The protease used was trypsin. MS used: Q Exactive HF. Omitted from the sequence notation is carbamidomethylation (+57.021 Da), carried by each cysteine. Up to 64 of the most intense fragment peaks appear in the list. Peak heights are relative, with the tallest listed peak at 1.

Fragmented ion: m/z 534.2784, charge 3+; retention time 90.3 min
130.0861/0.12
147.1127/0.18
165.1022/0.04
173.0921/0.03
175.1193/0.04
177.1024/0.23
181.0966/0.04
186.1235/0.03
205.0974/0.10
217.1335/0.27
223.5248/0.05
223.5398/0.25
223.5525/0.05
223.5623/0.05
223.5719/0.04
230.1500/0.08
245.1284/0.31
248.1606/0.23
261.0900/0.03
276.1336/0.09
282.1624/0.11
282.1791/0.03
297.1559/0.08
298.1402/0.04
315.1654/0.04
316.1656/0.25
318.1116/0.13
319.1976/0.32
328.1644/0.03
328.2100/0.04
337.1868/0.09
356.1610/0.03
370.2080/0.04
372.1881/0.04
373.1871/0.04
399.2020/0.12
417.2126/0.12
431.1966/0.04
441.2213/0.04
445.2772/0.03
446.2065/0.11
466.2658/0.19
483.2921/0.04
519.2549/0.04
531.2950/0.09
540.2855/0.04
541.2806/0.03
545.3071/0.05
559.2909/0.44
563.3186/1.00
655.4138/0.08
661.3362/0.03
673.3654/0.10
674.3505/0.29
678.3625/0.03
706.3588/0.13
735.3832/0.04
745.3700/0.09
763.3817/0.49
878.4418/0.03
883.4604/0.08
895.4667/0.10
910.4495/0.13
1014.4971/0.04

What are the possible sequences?
KGEMLFGFQPFATK
Estimated confidence: 99%

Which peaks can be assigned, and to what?
y5 = 563.3186, b7 = 763.3817, b5 = 559.2909, y3 = 319.1976, internal-PF = 245.1284, y6-NH3 = 674.3505, internal-PF-CO = 217.1335, internal-PFA = 316.1656, internal-FG-CO = 177.1024, y2 = 248.1606, y4 = 466.2658, y1 = 147.1127, internal-GEM = 318.1116, b8 = 910.4495, b6 = 706.3588, internal-PFAT = 417.2126, y1-NH3 = 130.0861, b4 = 446.2065, y5 2+ = 282.1624, y6-H2O = 673.3654, internal-FG = 205.0974, y8 = 895.4667, a5 = 531.2950, y6-H2O 2+ = 337.1868, b7-H2O = 745.3700, internal-FQ = 276.1336, y2-H2O = 230.1500, b3-H2O = 297.1559, y5-H2O = 545.3071, b3 = 315.1654, internal-GEML = 431.1966, a7 = 735.3832, b3-NH3 = 298.1402, b7-H2O 2+ = 373.1871, internal-EM = 261.0900, internal-AT = 173.0921, b5-H2O = 541.2806, b2 = 186.1235, a6 = 678.3625, y8-NH3 = 878.4418

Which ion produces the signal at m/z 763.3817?
m/z 763.3817: b7, the first 7 residues (KGEMLFG), charge 1+.